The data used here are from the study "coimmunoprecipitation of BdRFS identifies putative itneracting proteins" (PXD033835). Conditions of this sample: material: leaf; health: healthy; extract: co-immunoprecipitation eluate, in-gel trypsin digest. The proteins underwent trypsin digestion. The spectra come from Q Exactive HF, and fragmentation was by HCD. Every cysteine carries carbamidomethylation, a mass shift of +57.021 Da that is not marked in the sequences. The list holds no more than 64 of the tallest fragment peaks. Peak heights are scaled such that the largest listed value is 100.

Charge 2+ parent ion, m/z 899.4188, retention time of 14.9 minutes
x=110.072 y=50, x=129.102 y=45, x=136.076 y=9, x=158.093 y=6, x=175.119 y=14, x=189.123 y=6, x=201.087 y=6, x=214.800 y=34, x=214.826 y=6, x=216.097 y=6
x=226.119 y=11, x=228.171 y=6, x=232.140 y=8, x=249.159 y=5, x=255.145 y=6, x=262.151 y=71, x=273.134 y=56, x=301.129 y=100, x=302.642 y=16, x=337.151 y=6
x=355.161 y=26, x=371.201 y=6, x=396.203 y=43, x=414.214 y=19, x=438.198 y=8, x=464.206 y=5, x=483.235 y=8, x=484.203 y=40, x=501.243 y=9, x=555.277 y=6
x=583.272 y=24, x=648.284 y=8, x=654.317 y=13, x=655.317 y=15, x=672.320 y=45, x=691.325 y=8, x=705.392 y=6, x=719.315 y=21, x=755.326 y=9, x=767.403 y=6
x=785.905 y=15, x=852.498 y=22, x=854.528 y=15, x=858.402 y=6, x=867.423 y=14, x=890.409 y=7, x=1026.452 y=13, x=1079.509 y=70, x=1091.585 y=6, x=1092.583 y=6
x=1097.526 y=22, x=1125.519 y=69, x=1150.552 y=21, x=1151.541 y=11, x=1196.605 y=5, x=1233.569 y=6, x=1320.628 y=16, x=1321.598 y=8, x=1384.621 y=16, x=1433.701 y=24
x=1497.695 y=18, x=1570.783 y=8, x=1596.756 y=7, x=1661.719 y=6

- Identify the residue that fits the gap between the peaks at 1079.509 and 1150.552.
  They sit 71.043 apart, and that matches alanine (A) (residue mass 71.037).

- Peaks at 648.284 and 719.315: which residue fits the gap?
  The gap equals 71.031 and corresponds to alanine (A), which has a residue mass of 71.037.

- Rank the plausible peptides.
  HYLSM[+15.9949]APGGLGAYSDSR (0.99)

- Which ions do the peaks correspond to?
    175.119 y1
  262.151 y2
  464.206 y4
  755.326 y7
  1079.509 y11
  1150.552 y12
  1384.621 y14
  1497.695 y15
  301.129 b2
  414.214 b3
  501.243 b4
  648.284 b5
  719.315 b6
  158.093 y1-NH3
  1433.701 y15-CH4SO
  1596.756 y16-CH4SO
  396.203 b3-H2O
  483.235 b4-H2O
  655.317 b6-CH4SO
  273.134 a2
  691.325 a6
  890.409 precursor-H2O++
  226.119 APG internal
  110.072 immonium H
  136.076 immonium Y

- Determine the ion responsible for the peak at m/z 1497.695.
  m/z 1497.695 is due to y15, that is, the last 15 residues (LSMAPGGLGAYSDSR), charge 1+.

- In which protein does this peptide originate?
  Alanine aminotransferase 2 (BRADI_1g59220v3, A0A2K2DSF5), residues 91 to 107.

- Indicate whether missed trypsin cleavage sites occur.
  No, none.

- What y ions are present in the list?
  y1, y2, y4, y7, y11, y12, y14 and y15.